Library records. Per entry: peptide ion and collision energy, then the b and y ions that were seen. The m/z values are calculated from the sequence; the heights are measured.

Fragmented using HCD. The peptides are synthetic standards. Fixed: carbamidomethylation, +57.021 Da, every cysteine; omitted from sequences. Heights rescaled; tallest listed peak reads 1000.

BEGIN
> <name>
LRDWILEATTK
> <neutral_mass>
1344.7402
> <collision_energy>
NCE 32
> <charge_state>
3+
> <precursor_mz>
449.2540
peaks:
571.299, 1000 b4
684.383, 757 b5
662.372, 703 y6
549.288, 678 y5
147.113, 442 y1
420.245, 418 y4
385.219, 397 b3
248.160, 293 y2
349.208, 225 y3
797.467, 85 b6
286.153, 82 b4²⁺
331.690, 44 y6²⁺
270.192, 42 b2
926.509, 18 b7
342.695, 17 b5²⁺
775.456, 17 y7
600.325, 11 b10²⁺
175.108, 10 y3²⁺
399.237, 5 b6²⁺
END

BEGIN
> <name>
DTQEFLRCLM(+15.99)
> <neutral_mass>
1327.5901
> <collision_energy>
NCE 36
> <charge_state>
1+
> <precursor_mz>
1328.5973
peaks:
474.183, 1000 b4
890.437, 748 b7
621.251, 672 b5
1163.551, 443 b9
1213.570, 378 y9
734.336, 372 b6
1050.467, 290 b8
855.422, 237 y6
345.140, 167 b3
439.168, 136 y3
217.082, 76 b2
166.053, 59 y1
595.269, 41 y4
279.137, 40 y2
END

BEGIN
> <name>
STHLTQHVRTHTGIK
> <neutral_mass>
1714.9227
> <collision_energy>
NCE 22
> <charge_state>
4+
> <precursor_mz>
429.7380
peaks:
509.955, 1000 y13³⁺
464.269, 337 y12³⁺
524.804, 212 y9²⁺
456.275, 164 y8²⁺
426.574, 147 y11³⁺
523.946, 126 b14³⁺
189.087, 124 b2
486.252, 117 b13³⁺
433.562, 79 b11³⁺
350.205, 78 y9³⁺
543.638, 78 y14³⁺
326.146, 70 b3
147.113, 63 y1
728.874, 61 b13²⁺
639.357, 53 y11²⁺
439.230, 30 b4
588.833, 26 y10²⁺
418.266, 26 y4
695.899, 24 y12²⁺
467.244, 22 b12³⁺
317.218, 21 y3
668.336, 21 b6
403.201, 18 b7²⁺
END

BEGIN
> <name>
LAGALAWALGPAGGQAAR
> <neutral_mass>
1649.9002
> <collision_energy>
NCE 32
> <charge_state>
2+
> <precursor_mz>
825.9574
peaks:
784.406, 1000 y9
897.490, 561 y10
968.527, 533 y11
727.385, 488 y8
1154.607, 484 y12
313.187, 418 b4
242.150, 348 b3
1225.644, 287 y13
175.119, 278 y1
497.308, 168 b6
754.425, 146 b8
185.128, 143 b2
683.388, 143 b7
559.295, 109 y6
426.271, 102 b5
1338.728, 98 y14
769.415, 71 y17²⁺
246.156, 37 y2
317.193, 32 y3
502.273, 30 y5
445.252, 27 y4
END

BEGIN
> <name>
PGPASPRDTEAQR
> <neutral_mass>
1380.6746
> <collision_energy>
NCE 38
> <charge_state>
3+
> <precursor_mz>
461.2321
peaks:
642.818, 1000 y12²⁺
614.307, 408 y11²⁺
565.781, 338 y10²⁺
530.263, 200 y9²⁺
155.081, 188 b2
175.119, 173 y1
374.215, 108 y3
486.746, 106 y8²⁺
604.305, 96 y5
719.332, 51 y6
410.203, 40 b5
503.257, 17 y4
303.178, 15 y2
252.132, 6 y4²⁺
252.134, 6 b3
END

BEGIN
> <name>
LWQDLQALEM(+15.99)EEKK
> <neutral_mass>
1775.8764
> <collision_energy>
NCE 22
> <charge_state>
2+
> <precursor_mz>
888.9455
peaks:
739.364, 1000 y12²⁺
993.492, 652 y8
1121.551, 497 y9
922.455, 448 y7
275.208, 429 y2
300.171, 406 b2
809.371, 395 y6
656.340, 359 b5
832.403, 320 y13²⁺
543.256, 316 b4
855.436, 305 b7
784.399, 284 b6
1349.662, 278 y11
1234.635, 264 y10
680.328, 233 y5
968.520, 213 b8
428.229, 185 b3
147.113, 154 y1
1502.683, 133 b12
1477.720, 87 y12
1097.563, 73 b9
1630.778, 69 b13
533.293, 57 y4
1373.641, 55 b11
404.250, 53 y3
END

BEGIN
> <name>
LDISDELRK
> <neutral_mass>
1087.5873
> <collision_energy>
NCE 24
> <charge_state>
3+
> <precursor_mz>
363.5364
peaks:
747.400, 1000 y6
488.259, 789 y8²⁺
430.745, 443 y7²⁺
374.203, 434 y6²⁺
229.118, 244 b2
660.367, 224 y5
545.341, 135 y4
416.298, 102 y3
273.174, 37 y4²⁺
330.687, 28 y5²⁺
147.113, 26 y1
303.214, 24 y2
208.653, 16 y3²⁺
END